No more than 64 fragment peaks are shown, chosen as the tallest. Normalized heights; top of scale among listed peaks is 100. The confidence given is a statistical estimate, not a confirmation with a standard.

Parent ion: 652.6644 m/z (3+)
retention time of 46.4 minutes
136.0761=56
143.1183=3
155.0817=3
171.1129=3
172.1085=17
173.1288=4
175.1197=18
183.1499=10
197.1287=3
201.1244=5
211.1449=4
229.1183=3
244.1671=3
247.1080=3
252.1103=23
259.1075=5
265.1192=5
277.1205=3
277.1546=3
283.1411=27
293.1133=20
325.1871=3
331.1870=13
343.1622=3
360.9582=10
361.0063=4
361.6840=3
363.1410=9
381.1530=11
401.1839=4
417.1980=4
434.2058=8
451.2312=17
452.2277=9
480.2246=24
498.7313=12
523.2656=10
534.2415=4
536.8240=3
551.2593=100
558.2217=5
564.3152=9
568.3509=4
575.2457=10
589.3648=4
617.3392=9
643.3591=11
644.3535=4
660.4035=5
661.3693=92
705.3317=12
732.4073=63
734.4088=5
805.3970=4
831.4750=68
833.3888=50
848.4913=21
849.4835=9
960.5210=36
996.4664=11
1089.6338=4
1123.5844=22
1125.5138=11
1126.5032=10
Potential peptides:
1. HNEVAPGQYEVAPIFER - very high, 99%
Elemental formula: C88H130N24O27; Theoretical neutral mass: 1954.9537 Da; Share of listed intensity explained: 84%; Backbone bonds with an ion: 13 of 16; Protein match: Type-3 glutamine synthetase (glnA3, Q54WR9); Residues the ladder does not order: H1-N2, P6-G7, F15-E16
Labelled peaks: Imm-Y 136.0761, internal-VA-CO 143.1183, internal-PG 155.0817, internal-VA 171.1129, y1 175.1197, internal-PI-CO 183.1499, internal-EV-CO 201.1244, internal-PI 211.1449, internal-EV 229.1183, b2 252.1103, internal-FE-H2O 259.1075, internal-YE-CO 265.1192, internal-FE 277.1205, internal-PGQ 283.1411, internal-YE 293.1133, internal-VAPG 325.1871, y5^2 331.1870, internal-NEV 343.1622, b3-H2O 363.1410, b3 381.1530, b8^2 417.1980, y3-NH3 434.2058, y3 451.2312, a4 452.2277, b4 480.2246, b9^2 498.7313, a5 523.2656, b5 551.2593, y4 564.3152, internal-PGQYE 575.2457, y5-H2O 643.3591, y5 661.3693, b7 705.3317, y6 732.4073, a8 805.3970, y7 831.4750, b8 833.3888, y8 960.5210, b9 996.4664, y9 1123.5844

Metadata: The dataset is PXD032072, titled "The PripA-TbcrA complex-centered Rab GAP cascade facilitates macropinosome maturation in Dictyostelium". In terms of species, the sample is from Dictyostelium discoideum. Protease for the digest: trypsin. The instrument was Q Exactive, and the fragmentation method was HCD.